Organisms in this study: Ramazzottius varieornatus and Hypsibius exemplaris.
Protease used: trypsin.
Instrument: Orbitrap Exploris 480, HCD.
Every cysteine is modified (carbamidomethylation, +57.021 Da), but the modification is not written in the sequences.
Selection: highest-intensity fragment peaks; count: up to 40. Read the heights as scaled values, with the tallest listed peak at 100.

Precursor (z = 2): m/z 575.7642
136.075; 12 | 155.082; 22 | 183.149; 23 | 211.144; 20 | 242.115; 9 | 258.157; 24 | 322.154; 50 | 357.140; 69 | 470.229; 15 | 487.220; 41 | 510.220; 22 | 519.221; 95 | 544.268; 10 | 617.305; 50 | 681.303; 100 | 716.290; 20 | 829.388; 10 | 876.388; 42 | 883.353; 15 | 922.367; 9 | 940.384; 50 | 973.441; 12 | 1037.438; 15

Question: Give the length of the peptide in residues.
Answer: 10 residues.

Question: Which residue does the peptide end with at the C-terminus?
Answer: Arginine, written R.

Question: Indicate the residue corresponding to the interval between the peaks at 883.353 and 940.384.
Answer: The step is 57.031; glycine (G) has residue mass 57.021 and matches it.

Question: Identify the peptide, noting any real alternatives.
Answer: LPGSDPFDM(ox)R
Conf.: 99%

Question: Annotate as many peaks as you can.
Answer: 681.303: y5; 519.221: y9^2+; 357.140: int. PGSD; 617.305: y5-CH4SO; 940.384: y8; 322.154: y2; 876.388: y8-CH4SO; 487.220: y9-CH4SO^2+; 258.157: y2-CH4SO; 183.149: a2; 155.082: int. PG; 510.220: y9-H2O^2+; 211.144: b2; 1037.438: y9; 470.229: b5; 883.353: y7; 973.441: y9-CH4SO; 922.367: y8-H2O; 242.115: int. PGS